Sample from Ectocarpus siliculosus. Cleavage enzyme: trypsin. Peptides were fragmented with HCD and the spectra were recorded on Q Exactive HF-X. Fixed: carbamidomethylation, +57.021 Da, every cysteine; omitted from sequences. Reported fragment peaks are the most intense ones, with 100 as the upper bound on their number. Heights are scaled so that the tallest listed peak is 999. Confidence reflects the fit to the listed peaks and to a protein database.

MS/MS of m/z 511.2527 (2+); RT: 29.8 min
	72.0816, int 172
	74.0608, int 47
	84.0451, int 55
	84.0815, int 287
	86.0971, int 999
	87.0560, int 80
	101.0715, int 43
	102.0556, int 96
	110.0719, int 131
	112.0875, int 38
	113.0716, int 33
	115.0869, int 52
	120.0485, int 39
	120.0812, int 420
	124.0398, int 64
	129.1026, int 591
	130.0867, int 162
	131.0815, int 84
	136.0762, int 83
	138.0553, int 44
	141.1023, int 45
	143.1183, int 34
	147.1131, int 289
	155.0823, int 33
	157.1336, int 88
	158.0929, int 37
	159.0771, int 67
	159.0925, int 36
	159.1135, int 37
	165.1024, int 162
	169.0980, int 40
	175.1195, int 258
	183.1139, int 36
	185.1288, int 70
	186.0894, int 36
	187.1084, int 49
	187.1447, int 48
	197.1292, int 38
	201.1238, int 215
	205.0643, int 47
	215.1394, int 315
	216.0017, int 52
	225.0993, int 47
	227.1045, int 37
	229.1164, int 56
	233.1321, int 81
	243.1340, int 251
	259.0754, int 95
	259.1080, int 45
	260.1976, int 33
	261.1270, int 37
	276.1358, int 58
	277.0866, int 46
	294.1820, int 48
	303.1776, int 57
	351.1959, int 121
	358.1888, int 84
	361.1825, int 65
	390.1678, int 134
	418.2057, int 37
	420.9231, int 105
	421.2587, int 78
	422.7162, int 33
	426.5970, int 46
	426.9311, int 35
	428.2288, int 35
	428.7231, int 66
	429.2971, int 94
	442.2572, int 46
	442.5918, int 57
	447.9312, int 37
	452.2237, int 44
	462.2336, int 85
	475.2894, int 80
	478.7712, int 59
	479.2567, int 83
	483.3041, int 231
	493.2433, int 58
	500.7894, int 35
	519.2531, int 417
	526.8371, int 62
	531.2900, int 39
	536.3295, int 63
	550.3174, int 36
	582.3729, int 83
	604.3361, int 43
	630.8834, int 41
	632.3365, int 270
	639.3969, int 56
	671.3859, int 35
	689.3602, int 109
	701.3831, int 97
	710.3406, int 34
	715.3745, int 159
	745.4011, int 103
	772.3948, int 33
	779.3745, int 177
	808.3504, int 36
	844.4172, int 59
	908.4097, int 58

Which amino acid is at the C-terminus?
R = arginine.

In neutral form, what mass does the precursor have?
1020.491 Da, found by subtracting 1.00728 from the m/z and multiplying the difference by 2.

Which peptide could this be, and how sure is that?
IEM(ox)LGTADR
Probability correct: 99%

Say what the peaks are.
74.06 -> T immonium | 84.05 -> E-H2O immonium | 86.10 -> L/I immonium | 102.06 -> E immonium | 112.09 -> R-NH3 immonium | 158.09 -> y1-NH3 | 175.12 -> y1 | 215.14 -> a2 | 243.13 -> b2 | 361.18 -> y3 | 390.17 -> b3 | 462.23 -> y4 | 479.26 -> p-CH4SO²⁺ | 519.25 -> y5 | 632.34 -> y6 | 715.37 -> y7-CH4SO | 779.37 -> y7 | 844.42 -> y8-CH4SO | 908.41 -> y8

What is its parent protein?
Chaperonin cpn60 (CPN, D7FM88), residues 386 to 394.

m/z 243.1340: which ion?
The ion at m/z 243.1340 is b2, corresponding to the first 2 residues (IE), charge 1+.

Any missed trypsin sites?
No, none.